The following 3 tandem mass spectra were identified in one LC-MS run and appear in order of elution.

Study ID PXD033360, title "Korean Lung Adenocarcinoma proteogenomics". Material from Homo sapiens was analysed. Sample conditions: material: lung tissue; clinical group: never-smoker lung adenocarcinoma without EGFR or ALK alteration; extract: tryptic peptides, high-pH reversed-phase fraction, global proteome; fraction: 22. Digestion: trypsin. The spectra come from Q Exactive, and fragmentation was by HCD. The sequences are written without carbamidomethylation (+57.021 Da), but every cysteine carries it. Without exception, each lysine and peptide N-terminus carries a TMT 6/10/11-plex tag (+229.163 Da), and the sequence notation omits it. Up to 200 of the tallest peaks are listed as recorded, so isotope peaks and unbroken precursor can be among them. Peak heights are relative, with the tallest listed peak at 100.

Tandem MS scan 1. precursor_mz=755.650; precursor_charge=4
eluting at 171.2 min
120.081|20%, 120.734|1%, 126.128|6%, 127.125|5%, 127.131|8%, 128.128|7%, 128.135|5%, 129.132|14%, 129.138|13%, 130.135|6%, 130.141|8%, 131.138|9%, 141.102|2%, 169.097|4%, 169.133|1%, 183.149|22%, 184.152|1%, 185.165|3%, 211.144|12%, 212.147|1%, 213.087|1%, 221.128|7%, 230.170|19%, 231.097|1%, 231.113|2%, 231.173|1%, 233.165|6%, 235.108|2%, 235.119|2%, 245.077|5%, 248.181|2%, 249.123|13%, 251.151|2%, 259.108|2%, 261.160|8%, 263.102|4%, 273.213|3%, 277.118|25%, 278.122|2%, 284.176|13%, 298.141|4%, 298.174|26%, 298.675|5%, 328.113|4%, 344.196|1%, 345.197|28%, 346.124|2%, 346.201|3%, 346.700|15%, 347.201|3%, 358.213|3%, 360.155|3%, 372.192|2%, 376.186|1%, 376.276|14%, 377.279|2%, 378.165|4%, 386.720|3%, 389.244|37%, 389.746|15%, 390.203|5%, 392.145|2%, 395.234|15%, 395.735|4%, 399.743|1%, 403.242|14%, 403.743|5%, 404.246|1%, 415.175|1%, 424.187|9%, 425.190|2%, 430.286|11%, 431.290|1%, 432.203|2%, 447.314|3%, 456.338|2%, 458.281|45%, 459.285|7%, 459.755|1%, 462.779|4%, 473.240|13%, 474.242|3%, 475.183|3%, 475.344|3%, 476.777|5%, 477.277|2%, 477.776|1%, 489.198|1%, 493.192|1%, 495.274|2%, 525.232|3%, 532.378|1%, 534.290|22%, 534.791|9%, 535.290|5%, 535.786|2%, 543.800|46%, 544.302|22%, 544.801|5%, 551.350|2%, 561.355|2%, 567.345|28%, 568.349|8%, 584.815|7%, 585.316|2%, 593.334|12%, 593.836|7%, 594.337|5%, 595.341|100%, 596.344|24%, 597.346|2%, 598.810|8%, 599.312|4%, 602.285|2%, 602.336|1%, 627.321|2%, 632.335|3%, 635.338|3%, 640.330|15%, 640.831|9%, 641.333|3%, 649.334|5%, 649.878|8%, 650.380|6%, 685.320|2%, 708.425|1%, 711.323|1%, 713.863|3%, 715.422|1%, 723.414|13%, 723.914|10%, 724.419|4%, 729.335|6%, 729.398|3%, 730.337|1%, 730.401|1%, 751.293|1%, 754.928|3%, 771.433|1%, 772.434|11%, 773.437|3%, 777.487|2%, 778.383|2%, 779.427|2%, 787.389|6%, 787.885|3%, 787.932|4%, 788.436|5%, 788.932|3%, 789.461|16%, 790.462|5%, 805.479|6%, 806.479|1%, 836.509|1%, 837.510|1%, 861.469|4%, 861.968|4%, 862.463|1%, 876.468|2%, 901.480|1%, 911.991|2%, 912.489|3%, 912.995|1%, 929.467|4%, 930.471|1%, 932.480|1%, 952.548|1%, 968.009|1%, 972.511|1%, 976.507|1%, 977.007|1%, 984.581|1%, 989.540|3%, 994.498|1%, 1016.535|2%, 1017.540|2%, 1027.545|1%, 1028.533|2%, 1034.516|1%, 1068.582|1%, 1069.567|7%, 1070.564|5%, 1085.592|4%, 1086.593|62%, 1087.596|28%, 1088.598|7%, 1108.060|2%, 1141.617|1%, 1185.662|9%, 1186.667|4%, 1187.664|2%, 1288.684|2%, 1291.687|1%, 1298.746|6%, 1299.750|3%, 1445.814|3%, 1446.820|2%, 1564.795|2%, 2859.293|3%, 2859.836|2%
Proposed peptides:
* DLHPLFDETFEFLVPAEPCRK selected as M+1 99%
Bonds covered: 19 of 20
What each peak is: 120.08 = imm. F, 126.13 = tag reporter, 127.13 = tag reporter, 127.13 = tag reporter, 128.13 = tag reporter, 128.14 = tag reporter, 129.13 = tag reporter, 129.14 = tag reporter, 130.14 = tag reporter, 130.14 = tag reporter, 131.14 = tag reporter, 141.10 = internal PA-CO, 169.10 = internal PA, 183.15 = internal PL-CO, 184.15 = internal PL-CO 13C, 211.14 = internal PL, 212.15 = internal PL 13C, 213.09 = internal ET-H2O, 221.13 = internal TF-CO, 230.17 = intact tag, 231.10 = internal ET, 231.11 = internal TF-H2O, 231.17 = intact tag 13C, 233.17 = internal LF-CO, 235.11 = internal FD-CO, 235.12 = internal HP, 245.08 = internal DE, 249.12 = internal TF, 251.15 = internal LH, 259.11 = internal FE-H2O, 261.16 = internal LF, 263.10 = internal FD, 277.12 = internal FE, 278.12 = internal FE 13C, 298.14 = internal PAE, 298.17 = b3 2+, 298.68 = b3 2+ 13C, 328.11 = internal DET-H2O, 345.20 = b1, 346.12 = internal DET, 346.20 = b1 13C, 346.70 = b4 2+, 347.20 = b4 2+ 13C, 358.21 = internal PLF, 360.16 = internal ETF-H2O, 372.19 = internal EFL-H2O, 376.19 = internal LFD, 376.28 = y1, 377.28 = y1 13C, 378.17 = internal ETF, 386.72 = y4-NH3 2+, 390.20 = internal EFL, 392.15 = internal FDE, 395.23 = y4 2+, 395.74 = y4 2+ 13C, 403.24 = b5 2+, 403.74 = b5 2+ 13C, 404.25 = b5 2+ 13C2, 424.19 = internal FEF, 425.19 = internal FEF 13C, 430.29 = a2, 431.29 = a2 13C, 458.28 = b2, 459.29 = b2 13C, 459.76 = y5 2+, 473.24 = internal PLFD, 474.24 = internal PLFD 13C, 476.78 = b6 2+, 477.28 = b6 2+ 13C, 477.78 = b6 2+ 13C2, 493.19 = internal FDET, 495.27 = y6 2+, 525.23 = internal TFEF, 532.38 = y2, 534.29 = b7 2+, 534.79 = b7 2+ 13C, 535.29 = b7 2+ 13C2, 543.80 = y7 2+, 544.30 = y7 2+ 13C, 544.80 = y7 2+ 13C2, 567.35 = a3, 568.35 = a3 13C, 593.33 = y8 2+, 593.84 = y8 2+ 13C, 594.34 = y8 2+ 13C2, 595.34 = b3, 596.34 = b3 13C, 597.35 = b3 13C2, 598.81 = b8 2+, 599.31 = b8 2+ 13C, 602.29 = internal PLFDE, 640.33 = b9-H2O 2+, 640.83 = b9-H2O 2+ 13C, 641.33 = b9-H2O 2+ 13C2, 649.33 = b9 2+, 649.88 = y9 2+, 650.38 = y9 2+ 13C, 711.32 = internal PAEPCR, 713.86 = b10-H2O 2+, 723.41 = y10 2+, 723.91 = y10 2+ 13C, 724.42 = y10 2+ 13C2, 772.43 = y4-NH3, 773.44 = y4-NH3 13C, 777.49 = a5, 778.38 = b11-H2O 2+, 787.39 = b11 2+, 787.89 = b11 2+ 13C, 787.93 = y11 2+, 788.44 = y11 2+ 13C, 788.93 = y11 2+ 13C2, 789.46 = y4, 790.46 = y4 13C, 805.48 = b5, 806.48 = b5 13C, 861.47 = y12 2+, 861.97 = y12 2+ 13C, 862.46 = y12 2+ 13C2, 901.48 = y5-NH3, 911.99 = y13 2+, 912.49 = y13 2+ 13C, 913.00 = y13 2+ 13C2, 952.55 = b6, 972.51 = y6-NH3, 976.51 = y14 2+, 977.01 = y14 2+ 13C, 989.54 = y6, 1068.58 = y7-H2O, 1069.57 = y7-NH3, 1070.56 = y7-NH3 13C, 1086.59 = y7, 1087.60 = y7 13C, 1088.60 = y7 13C2, 1185.66 = y8, 1186.67 = y8 13C, 1187.66 = y8 13C2, 1298.75 = y9, 1299.75 = y9 13C, 1445.81 = y10, 1446.82 = y10 13C

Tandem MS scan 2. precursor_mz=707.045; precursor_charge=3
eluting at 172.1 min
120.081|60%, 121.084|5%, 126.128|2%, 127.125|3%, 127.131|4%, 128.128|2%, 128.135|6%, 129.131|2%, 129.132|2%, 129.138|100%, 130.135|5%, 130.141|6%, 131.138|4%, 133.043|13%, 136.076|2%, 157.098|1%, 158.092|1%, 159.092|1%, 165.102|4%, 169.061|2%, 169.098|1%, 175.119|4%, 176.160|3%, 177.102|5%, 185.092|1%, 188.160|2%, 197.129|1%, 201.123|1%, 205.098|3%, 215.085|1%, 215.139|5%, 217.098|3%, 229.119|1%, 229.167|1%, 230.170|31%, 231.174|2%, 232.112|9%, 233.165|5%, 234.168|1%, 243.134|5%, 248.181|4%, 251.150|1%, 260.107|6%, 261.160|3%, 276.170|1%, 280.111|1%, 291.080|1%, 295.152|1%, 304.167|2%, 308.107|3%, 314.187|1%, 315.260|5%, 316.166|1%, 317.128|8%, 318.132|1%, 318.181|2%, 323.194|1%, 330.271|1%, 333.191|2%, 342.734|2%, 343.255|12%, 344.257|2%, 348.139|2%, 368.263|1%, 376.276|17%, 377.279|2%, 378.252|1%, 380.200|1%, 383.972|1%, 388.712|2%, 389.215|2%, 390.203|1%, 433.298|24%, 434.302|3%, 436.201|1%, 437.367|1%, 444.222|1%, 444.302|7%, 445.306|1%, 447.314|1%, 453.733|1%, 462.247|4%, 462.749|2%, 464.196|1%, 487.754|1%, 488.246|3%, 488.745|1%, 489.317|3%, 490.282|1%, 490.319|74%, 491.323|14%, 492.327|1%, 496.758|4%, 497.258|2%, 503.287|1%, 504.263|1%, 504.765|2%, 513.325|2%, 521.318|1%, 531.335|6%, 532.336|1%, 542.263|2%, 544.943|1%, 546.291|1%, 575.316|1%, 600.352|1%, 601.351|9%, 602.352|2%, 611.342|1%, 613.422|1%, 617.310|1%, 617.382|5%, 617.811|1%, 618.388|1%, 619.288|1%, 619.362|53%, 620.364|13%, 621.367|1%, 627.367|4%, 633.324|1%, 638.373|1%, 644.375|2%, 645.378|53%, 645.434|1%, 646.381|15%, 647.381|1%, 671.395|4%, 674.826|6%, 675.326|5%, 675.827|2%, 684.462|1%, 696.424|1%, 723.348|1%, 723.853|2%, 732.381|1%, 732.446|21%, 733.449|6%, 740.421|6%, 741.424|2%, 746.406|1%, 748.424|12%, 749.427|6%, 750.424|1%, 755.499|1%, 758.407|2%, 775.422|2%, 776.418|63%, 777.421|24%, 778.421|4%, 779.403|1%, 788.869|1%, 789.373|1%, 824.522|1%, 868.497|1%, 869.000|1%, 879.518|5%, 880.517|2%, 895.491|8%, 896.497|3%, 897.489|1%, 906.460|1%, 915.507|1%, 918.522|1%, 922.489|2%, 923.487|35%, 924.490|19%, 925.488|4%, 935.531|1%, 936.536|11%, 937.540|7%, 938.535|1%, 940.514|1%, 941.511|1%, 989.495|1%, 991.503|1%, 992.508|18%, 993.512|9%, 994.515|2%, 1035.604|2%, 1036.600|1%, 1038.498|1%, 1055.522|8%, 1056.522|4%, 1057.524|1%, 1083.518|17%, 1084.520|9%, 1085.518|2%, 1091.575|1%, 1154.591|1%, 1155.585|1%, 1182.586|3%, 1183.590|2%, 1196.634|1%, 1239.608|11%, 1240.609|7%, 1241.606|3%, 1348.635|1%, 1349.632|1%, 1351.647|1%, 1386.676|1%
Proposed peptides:
* ITSNMFCVGFLEGGK selected as M+1 99%
Bonds covered: 14 of 14
What each peak is: 120.08 = imm. F, 121.08 = imm. F 13C, 126.13 = tag reporter, 127.13 = tag reporter, 127.13 = tag reporter, 128.13 = tag reporter, 128.14 = tag reporter, 129.13 = tag reporter, 129.13 = tag reporter, 129.14 = tag reporter, 130.14 = tag reporter, 130.14 = tag reporter, 131.14 = tag reporter, 133.04 = imm. C(cam), 157.10 = internal VG, 177.10 = internal GF-CO, 205.10 = internal GF, 215.14 = internal LE-CO, 230.17 = intact tag, 231.17 = intact tag 13C, 232.11 = internal CV-CO, 233.17 = internal FL-CO, 234.17 = internal FL-CO 13C, 243.13 = internal LE, 260.11 = internal CV, 261.16 = internal FL, 280.11 = internal FC-CO, 304.17 = internal VGF, 308.11 = internal FC, 315.26 = a1, 317.13 = internal CVG, 318.13 = internal CVG 13C, 318.18 = internal GFL, 343.26 = b1, 344.26 = b1 13C, 376.28 = y1, 377.28 = y1 13C, 390.20 = internal FLE, 433.30 = y2, 434.30 = y2 13C, 444.30 = b2, 445.31 = b2 13C, 464.20 = internal FCVG, 490.32 = y3, 491.32 = y3 13C, 492.33 = y3 13C2, 513.33 = b3-H2O, 531.34 = b3, 532.34 = b3 13C, 601.35 = y4-H2O, 602.35 = y4-H2O 13C, 617.38 = a4, 618.39 = a4 13C, 619.36 = y4, 620.36 = y4 13C, 621.37 = y4 13C2, 627.37 = b4-H2O, 645.38 = b4, 646.38 = b4 13C, 647.38 = b4 13C2, 732.45 = y5, 733.45 = y5 13C, 748.42 = a5, 749.43 = a5 13C, 750.42 = a5 13C2, 758.41 = b5-H2O, 776.42 = b5, 777.42 = b5 13C, 778.42 = b5 13C2, 879.52 = y6, 880.52 = y6 13C, 895.49 = a6, 896.50 = a6 13C, 906.46 = b6-NH3, 918.52 = y7-H2O, 923.49 = b6, 924.49 = b6 13C, 925.49 = b6 13C2, 936.54 = y7, 937.54 = y7 13C, 938.54 = y7 13C2, 1035.60 = y8, 1036.60 = y8 13C, 1055.52 = a7, 1056.52 = a7 13C, 1057.52 = a7 13C2, 1083.52 = b7, 1084.52 = b7 13C, 1085.52 = b7 13C2, 1154.59 = a8, 1155.59 = a8 13C, 1182.59 = b8, 1183.59 = b8 13C, 1239.61 = b9, 1240.61 = b9 13C, 1241.61 = b9 13C2, 1386.68 = b10

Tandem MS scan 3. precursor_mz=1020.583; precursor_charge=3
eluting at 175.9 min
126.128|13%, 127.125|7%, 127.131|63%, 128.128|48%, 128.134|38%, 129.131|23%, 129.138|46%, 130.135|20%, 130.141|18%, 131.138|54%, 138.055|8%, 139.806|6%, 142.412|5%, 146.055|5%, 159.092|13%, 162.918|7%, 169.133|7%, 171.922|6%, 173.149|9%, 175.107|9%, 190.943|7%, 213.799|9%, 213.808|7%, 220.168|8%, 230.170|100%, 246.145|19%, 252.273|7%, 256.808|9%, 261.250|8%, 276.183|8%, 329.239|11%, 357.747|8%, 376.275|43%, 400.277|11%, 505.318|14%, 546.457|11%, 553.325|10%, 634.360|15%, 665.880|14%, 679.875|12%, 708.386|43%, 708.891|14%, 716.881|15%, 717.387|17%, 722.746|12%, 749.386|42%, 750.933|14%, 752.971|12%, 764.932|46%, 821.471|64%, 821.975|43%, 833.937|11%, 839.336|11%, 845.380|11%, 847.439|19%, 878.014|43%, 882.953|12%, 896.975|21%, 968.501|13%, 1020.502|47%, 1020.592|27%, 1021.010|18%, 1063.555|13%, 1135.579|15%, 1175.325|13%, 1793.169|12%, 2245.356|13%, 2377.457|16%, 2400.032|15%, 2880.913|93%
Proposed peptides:
* VAESCKPGAGLLLVETLLDEEK selected as M+1 99%
Bonds covered: 11 of 21
What each peak is: 126.13 = tag reporter, 127.13 = tag reporter, 127.13 = tag reporter, 128.13 = tag reporter, 128.13 = tag reporter, 129.13 = tag reporter, 129.14 = tag reporter, 130.14 = tag reporter, 130.14 = tag reporter, 131.14 = tag reporter, 230.17 = intact tag, 329.24 = b1, 376.28 = y1, 400.28 = b2, 505.32 = y2, 634.36 = y3, 679.88 = b9 2+, 708.39 = b10 2+, 708.89 = b10 2+ 13C, 749.39 = y4, 764.93 = b11 2+, 821.47 = b12 2+, 821.98 = b12 2+ 13C, 878.01 = b13 2+